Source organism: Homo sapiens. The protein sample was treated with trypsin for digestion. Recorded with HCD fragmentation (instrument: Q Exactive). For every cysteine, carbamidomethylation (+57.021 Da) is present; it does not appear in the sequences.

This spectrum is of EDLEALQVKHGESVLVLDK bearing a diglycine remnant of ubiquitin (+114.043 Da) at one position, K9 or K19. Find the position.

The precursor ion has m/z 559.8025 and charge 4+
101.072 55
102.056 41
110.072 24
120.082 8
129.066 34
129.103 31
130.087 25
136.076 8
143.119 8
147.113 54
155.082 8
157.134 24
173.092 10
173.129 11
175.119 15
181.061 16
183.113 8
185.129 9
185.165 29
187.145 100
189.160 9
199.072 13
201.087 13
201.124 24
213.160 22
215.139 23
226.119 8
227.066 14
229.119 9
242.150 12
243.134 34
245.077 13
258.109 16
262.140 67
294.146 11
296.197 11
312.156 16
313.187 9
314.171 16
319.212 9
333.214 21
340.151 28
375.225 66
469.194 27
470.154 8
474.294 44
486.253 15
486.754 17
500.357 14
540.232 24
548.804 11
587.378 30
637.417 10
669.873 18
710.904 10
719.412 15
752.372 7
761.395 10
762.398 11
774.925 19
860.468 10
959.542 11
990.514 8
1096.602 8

The site is K9: EDLEALQVK[GG]HGESVLVLDK. Supporting ion data: y1 at 147.113, y2 at 262.140 and y3 at 375.225. Fit: K9, not K19.

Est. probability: 0.99
Fragment ions: 101.072 is Q immonium | 102.056 is a1 | 110.072 is H immonium | 129.103 is y1-H2O | 130.087 is y1-NH3 | 147.113 is y1 | 157.134 is int(AL-CO) | 173.092 is int(EA-CO) | 185.129 is int(AL) | 185.165 is int(VL-CO) | 201.087 is int(EA) | 201.124 is int(DL-CO) | 213.160 is int(VL) | 215.139 is int(LE-CO) | 227.066 is b2-H2O | 229.119 is int(DL) | 242.150 is int(LQ) | 243.134 is int(LE) | 245.077 is b2 | 262.140 is y2 | 313.187 is int(ALQ) | 314.171 is int(LEA) | 340.151 is b3-H2O | 375.225 is y3 | 469.194 is b4-H2O | 474.294 is y4 | 540.232 is b5-H2O | 548.804 is y10^2 | 587.378 is y5 | 669.873 is y11^2 | 719.412 is y12^2 | 774.925 is y13-NH3^2 | 959.542 is y9 | 1096.602 is y10